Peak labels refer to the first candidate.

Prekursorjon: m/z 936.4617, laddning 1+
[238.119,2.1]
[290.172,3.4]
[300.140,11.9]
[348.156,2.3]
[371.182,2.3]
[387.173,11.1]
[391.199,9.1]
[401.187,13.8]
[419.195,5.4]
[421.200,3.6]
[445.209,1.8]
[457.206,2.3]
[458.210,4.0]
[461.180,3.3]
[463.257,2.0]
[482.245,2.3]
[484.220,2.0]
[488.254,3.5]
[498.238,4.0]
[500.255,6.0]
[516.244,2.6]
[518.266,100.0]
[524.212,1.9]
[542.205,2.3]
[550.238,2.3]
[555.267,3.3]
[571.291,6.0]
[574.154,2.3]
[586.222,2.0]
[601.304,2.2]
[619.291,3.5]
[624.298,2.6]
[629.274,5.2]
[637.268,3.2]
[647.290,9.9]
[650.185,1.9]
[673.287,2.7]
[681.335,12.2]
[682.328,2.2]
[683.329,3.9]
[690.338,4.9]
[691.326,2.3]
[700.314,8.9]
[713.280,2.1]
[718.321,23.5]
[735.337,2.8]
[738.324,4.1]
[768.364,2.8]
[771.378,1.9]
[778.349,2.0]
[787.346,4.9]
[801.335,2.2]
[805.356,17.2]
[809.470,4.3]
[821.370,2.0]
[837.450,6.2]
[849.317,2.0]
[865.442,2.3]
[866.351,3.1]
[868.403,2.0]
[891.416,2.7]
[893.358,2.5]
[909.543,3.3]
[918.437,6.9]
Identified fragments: [(290.172, "y3"), (518.266, "y5"), (681.335, "y6"), (768.364, "y7"), (419.195, "b4"), (516.244, "b5"), (647.290, "b6"), (718.321, "b7"), (805.356, "b8"), (500.255, "y5-18"), (401.187, "b4-18"), (498.238, "b5-18"), (629.274, "b6-18"), (700.314, "b7-18"), (787.346, "b8-18"), (391.199, "a4"), (488.254, "a5"), (619.291, "a6"), (690.338, "a7"), (918.437, "p-18"), (300.140, "PMA internal"), (348.156, "PSY internal"), (387.173, "PMAS internal"), (445.209, "PSYP internal"), (682.328, "y6 isotope")]
Leading candidate: APSYPMASL
Conf.: high, 99%
Mods: none | Explained intensity: 72% | Bonds covered: 7 of 8 | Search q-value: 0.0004 | Neutral mass: 935.454 Da | Residues the ladder does not order: A1-P2

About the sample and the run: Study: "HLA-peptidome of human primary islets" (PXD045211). Biological source: Homo sapiens. Sample conditions: material: pancreatic islets; clinical group: non-diabetic donor; treatment: none (untreated); extract: HLA class I-bound peptides (W6/32 immunoprecipitation). The samples were not digested with a protease. Data acquired on timsTOF SCP.